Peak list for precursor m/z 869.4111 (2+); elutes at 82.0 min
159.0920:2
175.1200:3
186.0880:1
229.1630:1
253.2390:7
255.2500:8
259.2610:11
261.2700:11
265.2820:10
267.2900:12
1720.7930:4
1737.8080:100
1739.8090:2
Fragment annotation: y1 +R 175.1200 | prec 1737.8080 | imm(W) 159.0920
ID: [TMTpro]-NAC[Carbamidomethyl]GPC[Carbamidomethyl]IGQWDR
Confidence: 60%
Observed mass: 1736.808 Da

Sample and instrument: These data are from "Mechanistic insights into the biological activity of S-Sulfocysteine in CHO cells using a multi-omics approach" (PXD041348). The sample was sourced from Cricetulus griseus. Experimental condition: run type: fraction series; strain: CHO-K1 GS; material: cells; extract: tryptic peptides, high pH reversed-phase fraction; fraction: fraction 3. For digestion, trypsin was used. The measurements were made on timsTOF Pro.